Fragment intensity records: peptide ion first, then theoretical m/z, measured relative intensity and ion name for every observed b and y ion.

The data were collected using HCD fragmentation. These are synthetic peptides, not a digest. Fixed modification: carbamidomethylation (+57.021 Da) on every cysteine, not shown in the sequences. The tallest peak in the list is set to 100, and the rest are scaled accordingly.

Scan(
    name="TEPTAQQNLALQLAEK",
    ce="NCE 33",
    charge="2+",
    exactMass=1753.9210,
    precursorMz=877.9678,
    msms={147.113: (21, "y(1)+"), 231.098: (36, "b(2)+"), 276.155: (26, "y(2)+"), 347.193: (57, "y(3)+"), 429.198: (5, "b(4)+"), 460.277: (47, "y(4)+"), 500.235: (7, "b(5)+"), 588.335: (42, "y(5)+"), 628.294: (6, "b(6)+"), 628.354: (6, "y(11)++"), 701.419: (56, "y(6)+"), 714.396: (3, "y(13)++"), 756.352: (5, "b(7)+"), 762.923: (100, "y(14)++"), 772.456: (79, "y(7)+"), 885.540: (38, "y(8)+"), 999.583: (73, "y(9)+"), 1054.516: (4, "b(10)+"), 1127.642: (56, "y(10)+"), 1255.700: (39, "y(11)+"), 1326.738: (49, "y(12)+"), 1427.785: (21, "y(13)+"), 1524.838: (25, "y(14)+")}
)

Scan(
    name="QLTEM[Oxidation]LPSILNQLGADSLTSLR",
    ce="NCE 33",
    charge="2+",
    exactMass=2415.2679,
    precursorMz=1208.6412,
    msms={175.119: (13, "y(1)+"), 242.150: (9, "b(2)+"), 288.203: (5, "y(2)+"), 343.198: (6, "b(3)+"), 375.235: (6, "y(3)+"), 476.283: (6, "y(4)+"), 619.276: (10, "b(5)+"), 676.399: (39, "y(6)+"), 732.360: (4, "b(6)+"), 791.426: (6, "y(7)+"), 919.484: (26, "y(9)+"), 1032.568: (17, "y(10)+"), 1160.627: (14, "y(11)+"), 1274.670: (31, "y(12)+"), 1387.754: (31, "y(13)+"), 1500.838: (6, "y(14)+"), 1587.870: (11, "y(15)+"), 1684.923: (100, "y(16)+"), 1798.007: (6, "y(17)+")}
)

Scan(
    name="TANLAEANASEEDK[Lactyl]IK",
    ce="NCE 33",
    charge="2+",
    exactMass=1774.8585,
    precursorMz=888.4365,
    msms={147.113: (16, "y(1)+"), 173.092: (45, "b(2)+"), 260.197: (17, "y(2)+"), 287.135: (100, "b(3)+"), 400.219: (27, "b(4)+"), 460.313: (31, "y(3)+"), 471.256: (22, "b(5)+"), 575.340: (25, "y(4)+"), 704.383: (19, "y(5)+"), 833.425: (27, "y(6)+"), 920.457: (50, "y(7)+"), 991.494: (44, "y(8)+"), 1105.537: (64, "y(9)+"), 1176.574: (80, "y(10)+"), 1305.617: (80, "y(11)+"), 1376.654: (75, "y(12)+"), 1489.738: (9, "y(13)+")}
)

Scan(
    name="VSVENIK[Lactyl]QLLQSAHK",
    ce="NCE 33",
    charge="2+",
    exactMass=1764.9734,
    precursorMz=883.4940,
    msms={147.113: (5, "y(1)+"), 187.108: (28, "b(2)+"), 284.172: (29, "y(2)+"), 286.176: (5, "b(3)+"), 355.209: (11, "y(3)+"), 415.219: (9, "b(4)+"), 442.241: (34, "y(4)+"), 529.262: (12, "b(5)+"), 562.825: (7, "y(9)++"), 570.299: (28, "y(5)+"), 642.346: (18, "b(6)+"), 676.388: (2, "y(11)++"), 683.383: (39, "y(6)+"), 740.910: (3, "y(12)++"), 790.444: (3, "y(13)++"), 796.468: (43, "y(7)+"), 833.960: (3, "y(14)++"), 842.462: (6, "b(7)+"), 924.526: (41, "y(8)+"), 1083.604: (5, "b(9)+"), 1124.642: (100, "y(9)+"), 1196.688: (2, "b(10)+"), 1237.726: (26, "y(10)+"), 1351.769: (32, "y(11)+"), 1480.812: (14, "y(12)+"), 1482.816: (6, "b(13)+"), 1579.880: (2, "y(13)+")}
)

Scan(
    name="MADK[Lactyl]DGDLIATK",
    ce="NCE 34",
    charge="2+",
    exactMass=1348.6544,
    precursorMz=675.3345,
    msms={147.113: (28, "y(1)+"), 203.085: (39, "b(2)+"), 248.160: (45, "y(2)+"), 318.112: (21, "b(3)+"), 319.198: (84, "y(3)+"), 432.282: (31, "y(4)+"), 516.782: (12, "y(9)++"), 518.228: (3, "b(4)+"), 545.366: (28, "y(5)+"), 574.296: (6, "y(10)++"), 602.282: (2, "b(11)++"), 633.255: (3, "b(5)+"), 660.393: (6, "y(6)+"), 717.414: (57, "y(7)+"), 805.303: (9, "b(7)+"), 832.441: (100, "y(8)+"), 918.387: (8, "b(8)+"), 1032.557: (30, "y(9)+"), 1147.584: (49, "y(10)+"), 1218.621: (23, "y(11)+")}
)

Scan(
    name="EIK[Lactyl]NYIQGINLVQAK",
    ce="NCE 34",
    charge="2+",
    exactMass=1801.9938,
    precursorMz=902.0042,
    msms={147.113: (32, "y(1)+"), 218.150: (47, "y(2)+"), 243.134: (10, "b(2)+"), 346.208: (54, "y(3)+"), 443.250: (41, "b(3)+"), 445.277: (44, "y(4)+"), 557.293: (16, "b(4)+"), 558.361: (24, "y(5)+"), 672.404: (50, "y(6)+"), 720.356: (25, "b(5)+"), 785.488: (10, "y(7)+"), 842.509: (100, "y(8)+"), 970.568: (51, "y(9)+"), 1083.652: (71, "y(10)+"), 1246.715: (41, "y(11)+"), 1360.758: (45, "y(12)+")}
)